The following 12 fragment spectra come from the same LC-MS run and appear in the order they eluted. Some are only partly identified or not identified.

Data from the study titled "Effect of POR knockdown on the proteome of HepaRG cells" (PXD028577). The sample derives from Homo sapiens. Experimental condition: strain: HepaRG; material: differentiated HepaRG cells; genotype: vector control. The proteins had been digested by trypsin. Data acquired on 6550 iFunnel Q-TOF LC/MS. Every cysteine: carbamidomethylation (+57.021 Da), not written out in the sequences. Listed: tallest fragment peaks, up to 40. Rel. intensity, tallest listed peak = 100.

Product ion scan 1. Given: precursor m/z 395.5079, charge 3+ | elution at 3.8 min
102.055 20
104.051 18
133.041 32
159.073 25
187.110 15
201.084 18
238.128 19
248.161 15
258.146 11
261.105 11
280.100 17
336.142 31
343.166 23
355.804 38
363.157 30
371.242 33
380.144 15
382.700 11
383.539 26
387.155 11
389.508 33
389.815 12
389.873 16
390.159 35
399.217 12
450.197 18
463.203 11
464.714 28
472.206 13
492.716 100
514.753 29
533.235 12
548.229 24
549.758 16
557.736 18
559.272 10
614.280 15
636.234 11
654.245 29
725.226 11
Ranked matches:
1) AESHNDCPVR | probable, 90%
Elemental formula: C46H73N17O18S | Error: -1.8 ppm | Organism: Homo sapiens
Annotation:
371.242	y3
492.716	y8^2
201.084	b2
654.245	b6
548.229	y9-18^2
261.105	b5-18^2
636.234	b6-18
389.508	p-18^3
102.055	immonium E

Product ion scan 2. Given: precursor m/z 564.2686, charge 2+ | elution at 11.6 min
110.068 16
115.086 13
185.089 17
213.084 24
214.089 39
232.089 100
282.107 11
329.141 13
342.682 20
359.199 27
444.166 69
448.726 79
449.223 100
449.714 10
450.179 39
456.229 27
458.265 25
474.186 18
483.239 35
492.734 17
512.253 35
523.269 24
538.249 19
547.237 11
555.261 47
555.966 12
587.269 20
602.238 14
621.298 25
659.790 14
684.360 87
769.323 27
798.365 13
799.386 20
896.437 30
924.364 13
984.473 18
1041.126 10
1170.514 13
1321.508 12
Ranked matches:
1) SGSPDPEVPSR | secure, 99%
Elemental formula: C46H74N14O19 | Error: -2.5 ppm | Organism: Homo sapiens
Annotation:
359.199	y3
458.265	y4
684.360	y6
342.682	y6^2
799.386	y7
896.437	y8
448.726	y8^2
232.089	b3
329.141	b4
444.166	b5
769.323	b8
555.261	p-18^2
185.089	SP internal
213.084	PD internal

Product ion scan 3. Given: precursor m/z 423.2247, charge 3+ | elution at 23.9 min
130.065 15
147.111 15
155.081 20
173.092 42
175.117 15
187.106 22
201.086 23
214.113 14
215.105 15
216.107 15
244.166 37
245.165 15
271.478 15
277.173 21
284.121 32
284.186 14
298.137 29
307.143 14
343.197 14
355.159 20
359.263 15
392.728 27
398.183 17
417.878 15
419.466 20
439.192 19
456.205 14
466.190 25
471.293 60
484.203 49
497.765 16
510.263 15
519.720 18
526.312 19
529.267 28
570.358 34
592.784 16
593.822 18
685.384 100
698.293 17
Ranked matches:
1) AEGPEVDVNLPK | probable, 90%
Elemental formula: C55H90N14O20 | Error: +5.3 ppm | Organism: Homo sapiens
Annotation:
147.111	y1
244.166	y2
471.293	y4
570.358	y5
685.384	y6
343.197	y6^2
392.728	y7^2
201.086	b2
355.159	b4
484.203	b5
698.293	b7
277.173	y5-17^2
466.190	b5-18
173.092	a2
456.205	a5
155.081	GP internal
284.121	EGP internal

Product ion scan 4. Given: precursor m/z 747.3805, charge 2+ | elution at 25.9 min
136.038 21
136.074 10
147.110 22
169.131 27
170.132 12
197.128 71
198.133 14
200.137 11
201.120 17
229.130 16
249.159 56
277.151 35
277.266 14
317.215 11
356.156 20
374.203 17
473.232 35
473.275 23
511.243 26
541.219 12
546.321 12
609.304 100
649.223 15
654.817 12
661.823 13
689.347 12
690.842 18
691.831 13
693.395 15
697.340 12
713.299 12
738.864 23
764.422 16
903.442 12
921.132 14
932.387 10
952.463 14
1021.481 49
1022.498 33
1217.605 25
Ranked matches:
1) IYPVPYDQEELK | probable, 90%
Elemental formula: C70H104N14O22 | Error: +1.0 ppm | Organism: Homo sapiens
Annotation:
147.110	y1
1021.481	y8
511.243	y8^2
1217.605	y10
609.304	y10^2
690.842	y11^2
277.151	b2
374.203	b3
473.275	b4
249.159	a2
738.864	p-17^2
169.131	PV-28 internal
197.128	PV internal
136.074	immonium Y
198.133	PV internal isotope

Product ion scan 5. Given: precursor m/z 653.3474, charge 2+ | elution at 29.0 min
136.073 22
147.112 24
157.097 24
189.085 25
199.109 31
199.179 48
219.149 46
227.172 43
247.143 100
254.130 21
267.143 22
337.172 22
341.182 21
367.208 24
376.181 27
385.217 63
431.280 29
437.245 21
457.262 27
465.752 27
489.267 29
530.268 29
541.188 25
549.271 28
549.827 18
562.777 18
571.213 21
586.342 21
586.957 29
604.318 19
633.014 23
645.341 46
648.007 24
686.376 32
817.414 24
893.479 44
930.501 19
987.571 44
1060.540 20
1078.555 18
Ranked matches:
1) VFELMTSLHTK | secure, 99%
Elemental formula: C59H96N14O17S | Error: +0.3 ppm | Organism: Homo sapiens
Annotation:
147.112	y1
385.217	y3
686.376	y6
817.414	y7
930.501	y8
465.752	y8^2
530.268	y9^2
247.143	b2
376.181	b3
489.267	b4
367.208	y3-18
219.149	a2

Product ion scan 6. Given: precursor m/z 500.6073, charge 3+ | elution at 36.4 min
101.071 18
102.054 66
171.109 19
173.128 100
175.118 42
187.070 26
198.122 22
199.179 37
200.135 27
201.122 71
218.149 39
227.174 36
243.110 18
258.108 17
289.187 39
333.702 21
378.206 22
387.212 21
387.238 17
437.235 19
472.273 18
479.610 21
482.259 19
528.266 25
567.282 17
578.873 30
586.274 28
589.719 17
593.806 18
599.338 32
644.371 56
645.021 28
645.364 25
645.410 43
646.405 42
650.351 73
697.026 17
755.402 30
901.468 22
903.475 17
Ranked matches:
1) SLLGEVEQNLQAAK | probable, 90%
Elemental formula: C64H110N18O23 | Error: +0.6 ppm | Organism: Homo sapiens
Annotation:
218.149	y2
289.187	y3
644.371	y6
901.468	y8
593.806	y11^2
650.351	y12^2
201.122	b2
599.338	b6
755.402	y7-17
378.206	y7-17^2
482.259	b5-18
173.128	a2
187.070	GE internal
199.179	LL-28 internal
227.174	LL internal
243.110	QN internal
258.108	EQ internal
101.071	immonium Q
102.054	immonium E

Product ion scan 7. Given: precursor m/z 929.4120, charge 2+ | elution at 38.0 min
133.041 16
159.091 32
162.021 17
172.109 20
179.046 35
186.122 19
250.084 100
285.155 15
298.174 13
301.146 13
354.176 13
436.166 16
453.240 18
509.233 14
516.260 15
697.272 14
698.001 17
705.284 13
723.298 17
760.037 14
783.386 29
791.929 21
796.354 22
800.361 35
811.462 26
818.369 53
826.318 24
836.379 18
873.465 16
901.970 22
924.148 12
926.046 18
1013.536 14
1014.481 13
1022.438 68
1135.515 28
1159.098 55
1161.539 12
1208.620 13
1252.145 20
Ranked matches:
1) SGMTTGSTLPVEGGFWAC | probable, 90%
Elemental formula: C80H120N20O27S2 | Error: +1.1 ppm | Organism: Homo sapiens
Annotation:
179.046	y1
250.084	y2
436.166	y3
697.272	y6
826.318	y7
1022.438	y9
1135.515	y10
723.298	b8
836.379	b9
1161.539	b12
705.284	b8-18
818.369	b9-18
1014.481	b11-18
133.041	immonium C(cam)
159.091	immonium W

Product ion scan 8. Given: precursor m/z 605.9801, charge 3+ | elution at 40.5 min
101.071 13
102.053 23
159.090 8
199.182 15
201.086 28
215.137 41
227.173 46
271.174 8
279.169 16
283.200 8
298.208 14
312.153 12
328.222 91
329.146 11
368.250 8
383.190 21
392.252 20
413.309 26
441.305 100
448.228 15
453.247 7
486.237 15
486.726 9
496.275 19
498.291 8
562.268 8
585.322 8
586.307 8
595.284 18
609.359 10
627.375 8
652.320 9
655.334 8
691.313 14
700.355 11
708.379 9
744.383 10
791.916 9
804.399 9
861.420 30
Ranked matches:
1) ESLALIAEQGLENSWR | probable, 90%
Elemental formula: C79H126N22O27 | Error: +1.2 ppm | Organism: Homo sapiens
Annotation:
448.228	y3
562.268	y4
691.313	y5
804.399	y6
861.420	y7
595.284	y10^2
708.379	y12^2
627.375	b6
486.237	y8-18^2
486.726	y8-17^2
791.916	y14-17^2
312.153	b3-18
383.190	b4-18
496.275	b5-18
609.359	b6-18
102.053	a1
329.146	AEQ internal
101.071	immonium Q
159.090	immonium W

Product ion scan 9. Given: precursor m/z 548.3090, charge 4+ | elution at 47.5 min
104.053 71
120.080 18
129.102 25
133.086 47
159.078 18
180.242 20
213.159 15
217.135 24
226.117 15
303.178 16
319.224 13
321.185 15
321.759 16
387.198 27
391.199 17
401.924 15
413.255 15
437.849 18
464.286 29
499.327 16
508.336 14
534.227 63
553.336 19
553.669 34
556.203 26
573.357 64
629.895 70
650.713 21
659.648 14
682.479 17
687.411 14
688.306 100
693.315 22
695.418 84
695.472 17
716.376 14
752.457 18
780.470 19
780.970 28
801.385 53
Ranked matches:
1) RFDDPGLMLMGFKPLVLLK | probable, 90%
Elemental formula: C103H168N24O24S2 | Error: -1.6 ppm | Organism: Homo sapiens
Annotation:
682.479	y6
573.357	y10^2
629.895	y11^2
695.418	y12^2
780.470	y14^2
534.227	b4
688.306	b6
801.385	b7
129.102	y1-18
499.327	y9-17^2
213.159	LV internal
104.053	immonium M
120.080	immonium F
780.970	y14^2 isotope

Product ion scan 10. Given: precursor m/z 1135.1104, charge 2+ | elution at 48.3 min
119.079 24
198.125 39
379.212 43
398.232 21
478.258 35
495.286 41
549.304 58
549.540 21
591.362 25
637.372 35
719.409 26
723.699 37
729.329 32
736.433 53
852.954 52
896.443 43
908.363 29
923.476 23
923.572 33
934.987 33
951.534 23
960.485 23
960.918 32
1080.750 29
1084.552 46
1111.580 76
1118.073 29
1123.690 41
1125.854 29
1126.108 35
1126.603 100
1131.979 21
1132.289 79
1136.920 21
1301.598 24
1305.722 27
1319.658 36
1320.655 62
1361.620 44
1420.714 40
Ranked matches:
1) QPIGVAAVITPWNFPSAMITR | probable, 90%
Elemental formula: C105H165N27O27S | Error: -1.2 ppm | Organism: Homo sapiens
Annotation:
1319.658	y11
1420.714	y12
495.286	b5
637.372	b7
736.433	b8
478.258	b5-17
549.304	b6-17
719.409	b8-17
198.125	a2
1126.108	p-18^2
1126.603	p-17^2

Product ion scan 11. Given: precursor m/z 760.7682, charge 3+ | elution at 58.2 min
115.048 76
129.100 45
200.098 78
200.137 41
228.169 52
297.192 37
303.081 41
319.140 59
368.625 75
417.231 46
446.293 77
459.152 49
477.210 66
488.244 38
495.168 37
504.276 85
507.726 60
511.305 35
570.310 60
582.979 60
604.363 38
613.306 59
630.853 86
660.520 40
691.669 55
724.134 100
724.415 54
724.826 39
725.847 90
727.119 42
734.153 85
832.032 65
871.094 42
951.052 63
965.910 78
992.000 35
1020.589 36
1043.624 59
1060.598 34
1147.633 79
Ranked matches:
1) LPLNMLPQLISNLTQASVSLK | probable, 90%
Elemental formula: C102H178N26O30S | Error: -4.2 ppm | Organism: Homo sapiens
Annotation:
446.293	y4
604.363	y6
1060.598	y10
1147.633	y11
630.853	y12^2
1020.589	b9
129.100	y1-18

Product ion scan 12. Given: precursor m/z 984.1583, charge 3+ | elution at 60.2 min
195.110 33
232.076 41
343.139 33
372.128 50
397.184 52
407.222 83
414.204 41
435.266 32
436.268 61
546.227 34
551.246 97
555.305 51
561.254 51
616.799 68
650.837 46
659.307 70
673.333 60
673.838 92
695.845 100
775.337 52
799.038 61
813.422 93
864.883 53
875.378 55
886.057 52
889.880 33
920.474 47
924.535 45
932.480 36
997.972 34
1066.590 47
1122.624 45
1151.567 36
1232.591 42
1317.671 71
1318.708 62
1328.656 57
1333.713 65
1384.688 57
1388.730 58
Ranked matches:
1) TQGQPFDPTFLIGCAPCNVIADILFR | uncertain, 60%
Annotation:
435.266	y3
1388.730	y12
659.307	b6
1232.591	b11
650.837	y11-17^2
397.184	b4-18
1328.656	b12-17
1384.688	b13-18